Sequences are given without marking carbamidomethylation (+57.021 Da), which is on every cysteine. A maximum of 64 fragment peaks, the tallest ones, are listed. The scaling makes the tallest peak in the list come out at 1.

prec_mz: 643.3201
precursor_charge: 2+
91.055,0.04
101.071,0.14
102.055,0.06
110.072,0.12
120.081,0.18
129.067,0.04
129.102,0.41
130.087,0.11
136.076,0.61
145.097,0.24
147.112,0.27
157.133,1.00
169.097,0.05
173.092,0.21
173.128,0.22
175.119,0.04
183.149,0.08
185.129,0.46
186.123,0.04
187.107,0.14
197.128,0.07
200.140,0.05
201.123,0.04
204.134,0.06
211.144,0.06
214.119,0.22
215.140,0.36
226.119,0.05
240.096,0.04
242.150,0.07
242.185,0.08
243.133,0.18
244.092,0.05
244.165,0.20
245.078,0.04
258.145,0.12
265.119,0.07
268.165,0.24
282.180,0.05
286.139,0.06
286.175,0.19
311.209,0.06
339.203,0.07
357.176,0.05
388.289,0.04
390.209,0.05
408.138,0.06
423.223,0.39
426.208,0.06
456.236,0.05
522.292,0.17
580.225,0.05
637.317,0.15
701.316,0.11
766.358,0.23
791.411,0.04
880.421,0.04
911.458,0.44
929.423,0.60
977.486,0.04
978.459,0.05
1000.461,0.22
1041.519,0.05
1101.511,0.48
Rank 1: AITAYEDVFEK (prob. 0.99)
Modified residues: none
Mass error: +1.4 ppm
Matched intensity: 68%
Bonds covered: 8 of 10
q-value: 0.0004
Observed mass: 1284.626 Da
What each peak is:
a2	157.133
Imm-Y	136.076
y7	929.423
y9	1101.511
b2	185.129
y1-H2O	129.102
y3	423.223
internal-IT	215.140
y1	147.112
internal-TA-CO	145.097
b3-H2O	268.165
y6	766.358
y8	1000.461
internal-TA	173.092
b3	286.175
Imm-F	120.081
y4	522.292
y5	637.317
y2-H2O	258.145
y1-NH3	130.087
internal-IT-H2O	197.128
b4-H2O	339.203
Imm-E	102.055
internal-YED	408.138
internal-ED	245.078

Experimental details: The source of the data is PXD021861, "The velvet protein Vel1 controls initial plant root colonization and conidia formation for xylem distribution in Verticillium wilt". Source species: Verticillium dahliae JR2. Experimental condition: strain: JR2; material: mycelium; medium: potato dextrose medium; time: 72 h growth; extract: GFP-Trap affinity pull-down. Cleavage enzyme: trypsin. Tandem mass spectra were obtained on Q Exactive HF. The software merged each recognised isotope cluster into one peak at charge 1.